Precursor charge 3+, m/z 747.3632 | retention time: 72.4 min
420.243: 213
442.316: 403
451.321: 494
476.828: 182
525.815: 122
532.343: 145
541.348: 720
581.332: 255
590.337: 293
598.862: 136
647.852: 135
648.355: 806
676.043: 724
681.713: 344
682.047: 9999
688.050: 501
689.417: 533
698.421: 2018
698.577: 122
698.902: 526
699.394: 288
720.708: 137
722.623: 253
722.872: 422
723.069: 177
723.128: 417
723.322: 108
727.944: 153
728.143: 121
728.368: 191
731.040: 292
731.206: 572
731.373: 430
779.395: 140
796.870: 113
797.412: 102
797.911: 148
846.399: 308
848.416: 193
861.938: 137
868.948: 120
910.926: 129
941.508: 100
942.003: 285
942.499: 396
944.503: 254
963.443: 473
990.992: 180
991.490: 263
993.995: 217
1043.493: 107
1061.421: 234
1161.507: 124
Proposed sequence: [TMTpro]-DIDMS[Phospho]DES[Phospho]K[TMTpro]K[TMTpro]
Estimated probability: 0.99
PTMs: a TMTpro tag on the N-terminus, phosphorylation on S5, phosphorylation on S8, a TMTpro tag on K9 and a TMTpro tag on K10 | Molecular formula: C70[13C]21H155N15[15N]6O36P2S | Calculated monoisotopic mass: 2239.0666 Da | Precursor error: +0.5 ppm | Matched intensity: 21% | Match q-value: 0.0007 | Protein: Uncharacterized protein (PF3D7_1104300, Q8IIV9) | Position in protein: 830-839 | Measured neutral mass: 2239.068 Da | Order not shown by the fragments: I2-D3
What each peak is:
451.321 → y1 +K[TMTpro]
442.316 → y2 2+ +K[TMTpro]
525.815 → y3 2+ +S[Phospho]
590.337 → y4 2+ +E
647.852 → y5 2+ +D
796.870 → y7 2+ +MS[Phospho]
910.926 → y9 2+ +ID
420.243 → b1 +[TMTpro]-D
648.355 → b3 +ID
779.395 → b4 +M
1061.421 → b6 +S[Phospho]D
476.828 → y3-H3PO4 2+
541.348 → y4-H3PO4 2+
581.332 → y4-H2O 2+
598.862 → y5-H3PO4 2+
861.938 → y9-H3PO4 2+
848.416 → b5-H3PO4
963.443 → b6-H3PO4
846.399 → b9-H3PO4 2+

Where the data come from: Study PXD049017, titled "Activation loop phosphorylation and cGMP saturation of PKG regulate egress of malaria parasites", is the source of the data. The sample derives from Plasmodium falciparum 3D7. Experimental condition: strain: 3D7; material: schizonts; treatment: compound 2 for 2 h then washout for 15 min; extract: phosphopeptides (SMOAC TiO2 and Fe-NTA), high pH reversed-phase fraction; tmt mix: PKG-GFP control, pkg T695A and pkg T695E lines (rapamycin treated), 3 biological x 2 technical replicates; fraction: 4. The protease used was trypsin. These are CID spectra acquired on Orbitrap Eclipse.